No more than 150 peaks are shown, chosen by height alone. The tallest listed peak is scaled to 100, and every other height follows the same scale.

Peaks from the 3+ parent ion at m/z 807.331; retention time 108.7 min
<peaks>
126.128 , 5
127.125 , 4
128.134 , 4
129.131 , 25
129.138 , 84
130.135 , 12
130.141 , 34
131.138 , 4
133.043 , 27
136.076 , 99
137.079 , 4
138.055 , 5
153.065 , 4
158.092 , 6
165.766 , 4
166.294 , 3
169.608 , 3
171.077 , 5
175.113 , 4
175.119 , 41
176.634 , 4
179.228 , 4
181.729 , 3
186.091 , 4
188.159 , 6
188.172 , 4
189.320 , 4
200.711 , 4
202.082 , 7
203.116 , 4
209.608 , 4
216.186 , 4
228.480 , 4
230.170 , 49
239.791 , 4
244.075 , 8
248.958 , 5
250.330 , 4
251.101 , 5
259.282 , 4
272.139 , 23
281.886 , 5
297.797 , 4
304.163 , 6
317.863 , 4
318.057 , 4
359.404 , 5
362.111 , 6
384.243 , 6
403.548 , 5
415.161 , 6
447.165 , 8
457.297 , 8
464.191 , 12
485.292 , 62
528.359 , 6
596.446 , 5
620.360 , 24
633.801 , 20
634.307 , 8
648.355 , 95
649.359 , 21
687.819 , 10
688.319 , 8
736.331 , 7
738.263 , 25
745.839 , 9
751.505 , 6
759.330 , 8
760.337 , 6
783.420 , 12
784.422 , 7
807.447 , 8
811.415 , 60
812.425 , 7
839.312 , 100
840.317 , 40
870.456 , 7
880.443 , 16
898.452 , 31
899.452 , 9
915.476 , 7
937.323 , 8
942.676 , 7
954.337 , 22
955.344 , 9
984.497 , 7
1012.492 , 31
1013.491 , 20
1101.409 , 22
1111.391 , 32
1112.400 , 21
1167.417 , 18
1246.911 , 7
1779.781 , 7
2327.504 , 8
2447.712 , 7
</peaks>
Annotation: y1 +R 175.12, y2 +E 304.16, y3 +C[+57.0215] 464.19, y5 +C[+57.0215]N 738.26, y6 +T 839.31, y7 +D 954.34, y8 +F 1101.41, b2 +[+229.1629]-PG 384.24, b3 +T 485.29, b4 +Y 648.36, b5 +Y 811.42, b6 +S 898.45, b7 +N 1012.49, y1-NH3 158.09, y3-NH3 447.17, y7-NH3 937.32, b6-H2O 880.44, a3 457.30, a4 620.36, a5 783.42, a6 870.46, a7 984.50, SN internal 202.08, YS internal 251.10, SNC[+57.0215] internal 362.11, imm C(cam) 133.04, imm Y 136.08, intact tag 230.17, tag reporter 126.13, tag reporter 127.13, tag reporter 128.13, tag reporter 129.13, tag reporter 129.14, tag reporter 130.14, tag reporter 130.14, tag reporter 131.14, imm Y isotope 137.08, b4 isotope 649.36, a5 isotope 784.42, b5 isotope 812.43, y6 isotope 840.32, b6 isotope 899.45, y7 isotope 955.34, b7 isotope 1013.49
Best candidate: [+229.1629]-PGTYYSNC[+57.0215]M[+15.9949]FDTC[+57.0215]NC[+57.0215]ER (confidence 90%)
Mods: a TMT 6/10/11-plex tag on the N-terminus, carbamidomethylation on C8, oxidation on M9, carbamidomethylation on C13 and carbamidomethylation on C15; Formula: C96[13C]4H147N26[15N]O35S4; Monoisotopic mass: 2418.9540 Da; Matched intensity: 74%; Bond coverage: 13 of 16; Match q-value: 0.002; Taxon: Homo sapiens; Order taken from the database: P1-G2, C8-M9, C13-N14

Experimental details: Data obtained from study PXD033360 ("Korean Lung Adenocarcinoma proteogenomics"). Biological source: Homo sapiens. Experimental condition: material: lung tissue; clinical group: never-smoker lung adenocarcinoma without EGFR or ALK alteration; extract: tryptic peptides, high-pH reversed-phase fraction, global proteome; fraction: 11. Peptides were produced with trypsin as the protease. How were the spectra acquired? On Q Exactive, using HCD.